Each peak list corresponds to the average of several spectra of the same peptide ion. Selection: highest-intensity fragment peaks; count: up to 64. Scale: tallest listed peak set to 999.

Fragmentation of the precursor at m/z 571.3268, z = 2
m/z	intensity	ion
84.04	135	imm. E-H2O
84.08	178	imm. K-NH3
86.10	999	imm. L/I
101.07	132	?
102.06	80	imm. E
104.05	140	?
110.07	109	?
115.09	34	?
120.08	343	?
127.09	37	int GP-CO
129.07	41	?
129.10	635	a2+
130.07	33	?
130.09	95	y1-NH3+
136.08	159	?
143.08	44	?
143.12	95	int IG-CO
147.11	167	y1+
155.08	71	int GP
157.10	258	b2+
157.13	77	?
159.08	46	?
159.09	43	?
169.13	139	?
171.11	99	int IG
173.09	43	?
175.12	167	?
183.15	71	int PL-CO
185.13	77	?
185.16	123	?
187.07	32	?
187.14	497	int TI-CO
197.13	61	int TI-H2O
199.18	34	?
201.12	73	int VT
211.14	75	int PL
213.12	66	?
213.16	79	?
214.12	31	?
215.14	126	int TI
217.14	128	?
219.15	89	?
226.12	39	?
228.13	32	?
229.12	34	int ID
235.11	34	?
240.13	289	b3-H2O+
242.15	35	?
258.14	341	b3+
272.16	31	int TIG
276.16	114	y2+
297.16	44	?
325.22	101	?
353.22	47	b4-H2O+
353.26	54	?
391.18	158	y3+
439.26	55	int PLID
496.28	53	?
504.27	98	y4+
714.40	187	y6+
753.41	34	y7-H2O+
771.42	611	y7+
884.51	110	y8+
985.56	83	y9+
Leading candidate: GVTIGPLIDEK, near certain
PTMs: none
Chemical formula: C51H88N12O17
Share of listed intensity explained: 70%
Bonds covered: 8 of 10
From protein: Succinate-semialdehyde dehydrogenase [NADP(+)] GabD (gabD, P25526)
Residues: 325-335
Order not fixed by the main ion series: G1-V2, P6-L7

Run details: The material is from Escherichia coli. The experiment used HCD for fragmentation.